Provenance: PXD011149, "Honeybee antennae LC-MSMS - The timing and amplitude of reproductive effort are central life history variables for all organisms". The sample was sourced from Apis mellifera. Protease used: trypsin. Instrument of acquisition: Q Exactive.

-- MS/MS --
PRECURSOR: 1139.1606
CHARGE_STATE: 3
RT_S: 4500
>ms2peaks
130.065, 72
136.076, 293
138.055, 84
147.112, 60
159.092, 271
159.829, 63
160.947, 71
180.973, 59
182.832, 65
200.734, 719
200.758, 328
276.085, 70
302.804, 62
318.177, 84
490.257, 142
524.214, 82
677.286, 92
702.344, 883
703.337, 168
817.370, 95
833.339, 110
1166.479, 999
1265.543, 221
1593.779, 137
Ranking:
1. YGSYAYQPYNENTGADGIWVGYEDPDTAGNK	90%
PTMs: none | Molecular formula: C152H207N37O54 | Theoretical neutral mass: 3414.4589 Da | Precursor error: +0.3 ppm | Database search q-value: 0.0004 | Protein match: Chitinase-like protein EN03 isoform X1 (LOC413324, A0A7M7IRR6) | Measured neutral mass: 3414.460 Da
Peak labels: 136.076 = imm(Y); 147.112 = y1; 159.092 = imm(W); 318.177 = y3; 490.257 = y5; 524.214 = b5-H2O; 702.344 = y7; 817.370 = y8; 833.339 = b7; 1166.479 = y11; 1265.543 = y12